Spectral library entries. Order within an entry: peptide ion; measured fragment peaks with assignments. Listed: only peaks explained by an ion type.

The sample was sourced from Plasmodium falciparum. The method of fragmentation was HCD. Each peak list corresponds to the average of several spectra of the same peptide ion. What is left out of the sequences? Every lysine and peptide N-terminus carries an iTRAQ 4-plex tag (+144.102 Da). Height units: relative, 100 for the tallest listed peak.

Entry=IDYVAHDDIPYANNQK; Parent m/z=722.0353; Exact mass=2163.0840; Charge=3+
    m/z (Th)          int          ion
======================================
     110.072           77        Imm-H
     136.076           27        Imm-Y
     145.108           32  cleaved tag
     209.104            9      int. AH
     233.129           25   int. PY-CO
     253.094           13      int. HD
     258.194            6           b1
     261.124           13      int. PY
     291.216           60           y1
     324.131            6     int. AHD
     332.161            6     int. PYA
     368.121           27     int. HDD
     373.221           32           b2
     401.265            6       y2-H2O
     402.247           16       y2-NH3
     419.275           12           y2
     422.229           16         b6^2
     439.159           16    int. AHDD
     479.743           32         b7^2
     489.761            6         y7^2
     508.291           13           a3
     516.292            5       y3-NH3
     528.251            5     b8-H2O^2
     533.318           14           y3
     536.286           42           b3
     537.256          100         b8^2
     607.360            8           a4
     630.334            6       y4-NH3
     635.355           37           b4
     647.362           16           y4
     701.373            6       y5-NH3
     706.392           38           b5
     718.400           24           y5
     881.463           12           y6
     961.490           10       y7-NH3
     978.516           27           y7
    1073.505            7           b8
//
ID confidence: 99%

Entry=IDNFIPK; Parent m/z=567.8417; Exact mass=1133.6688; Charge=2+
    m/z (Th)          int          ion
======================================
     145.109           29  cleaved tag
     230.077            6      int. DN
     230.198            4           a1
     234.124            2   int. NF-CO
     258.194            4           b1
     262.119            2      int. NF
     291.215           28           y1
     370.258            4       y2-H2O
     373.221           10           b2
     377.146            5     int. DNF
     388.268          100           y2
     459.269            2           a3
     470.237            1       b3-NH3
     483.342            1       y3-H2O
     487.264           14           b3
     490.231            2    int. DNFI
     501.353            6           y3
     558.837            1      p-H2O^2
     559.333            3      p-NH3^2
     606.338           14           a4
     634.333           23           b4
     648.423            1           y4
     719.422            1           a5
     747.417            6           b5
     762.466            2           y5
     877.492            3           y6
//
ID confidence: 99%

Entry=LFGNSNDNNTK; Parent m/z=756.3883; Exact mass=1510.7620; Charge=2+
    m/z (Th)          int          ion
======================================
     145.109           81  cleaved tag
     184.073           11  int. NS-H2O
     198.089            4  int. NT-H2O
     202.083           11      int. NS
     216.099            6      int. NT
     229.095           15      int. NN
     230.079           15      int. ND
     230.199           19           a1
     258.195           25           b1
     291.217          100           y1
     374.255            5       y2-H2O
     392.266           25           y2
     405.262           16           b2
     462.286            8           b3
     489.282            4       y3-NH3
     506.310           14           y3
     576.331           13           b4
     603.327            8       y4-NH3
     620.354           30           y4
     735.384            9           y5
     747.882           15      p-NH3^2
     832.398            6       y6-NH3
     849.431            6           y6
     892.435            8           b7
     936.459            9           y7
    1050.502            5           y8
    1090.497            7       y9-NH3
    1107.523           14           y9
    1237.572            8      y10-NH3
    1254.592           16          y10
//
ID confidence: 99%